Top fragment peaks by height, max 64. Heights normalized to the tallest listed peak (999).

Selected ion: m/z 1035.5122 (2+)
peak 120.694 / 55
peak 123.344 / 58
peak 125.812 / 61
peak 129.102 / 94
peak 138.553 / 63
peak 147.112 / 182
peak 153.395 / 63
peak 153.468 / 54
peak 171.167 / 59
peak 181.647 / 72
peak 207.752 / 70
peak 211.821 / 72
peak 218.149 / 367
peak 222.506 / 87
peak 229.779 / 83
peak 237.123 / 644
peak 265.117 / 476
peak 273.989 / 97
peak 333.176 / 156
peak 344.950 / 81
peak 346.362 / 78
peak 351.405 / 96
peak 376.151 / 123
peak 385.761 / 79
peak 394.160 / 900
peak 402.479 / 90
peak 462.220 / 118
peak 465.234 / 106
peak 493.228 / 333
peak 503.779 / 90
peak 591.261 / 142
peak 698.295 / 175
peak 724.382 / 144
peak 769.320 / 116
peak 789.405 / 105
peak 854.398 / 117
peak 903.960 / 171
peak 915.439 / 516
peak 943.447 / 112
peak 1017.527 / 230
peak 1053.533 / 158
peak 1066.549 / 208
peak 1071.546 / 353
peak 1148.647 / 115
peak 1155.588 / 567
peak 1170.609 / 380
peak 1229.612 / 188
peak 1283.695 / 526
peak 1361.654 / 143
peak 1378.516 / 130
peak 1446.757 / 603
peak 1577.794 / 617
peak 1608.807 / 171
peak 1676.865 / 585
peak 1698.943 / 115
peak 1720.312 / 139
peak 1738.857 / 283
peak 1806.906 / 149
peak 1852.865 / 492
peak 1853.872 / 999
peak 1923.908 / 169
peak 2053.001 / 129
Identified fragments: [(147.112, "y_1 +K"), (218.149, "y_2 +A"), (333.176, "y_3 +D"), (462.220, "y_4 +E"), (591.261, "y_5 +E"), (915.439, "y_8 +PNI"), (1071.546, "y_9 +R"), (1170.609, "y_10 +V"), (1283.695, "y_11 +I"), (1446.757, "y_12 +Y"), (1577.794, "y_13 +M"), (789.405, "y_13++"), (1676.865, "y_14 +V"), (265.117, "b_2 +TY"), (394.160, "b_3 +E"), (493.228, "b_4 +V"), (1155.588, "b_9"), (1608.807, "b_13"), (1852.865, "b_15 +ED"), (1923.908, "b_16 +A"), (129.102, "y_1-H2O"), (1053.533, "y_9-H2O"), (376.151, "b_3-H2O"), (769.320, "b_6-H2O"), (237.123, "a_2"), (465.234, "a_4"), (698.295, "int(PNIEED)"), (1853.872, "b_15 iso1")]
Peptide: TYEVMYIVRPNIEEDAK - 99%
PTMs: none
Elemental formula: C92H144N22O30S
Precursor error: -2.0 ppm
Explained intensity: 73%
Bond coverage: 13 of 16
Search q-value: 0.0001
Protein: Small ribosomal subunit protein bS6 (rpsF, P66595)
Taxon: Staphylococcus aureus
Observed mass: 2069.010 Da

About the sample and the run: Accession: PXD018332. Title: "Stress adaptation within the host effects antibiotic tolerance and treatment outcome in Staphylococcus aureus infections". The sample was taken from Staphylococcus aureus. Digested with trypsin. Instrument of acquisition: Q Exactive.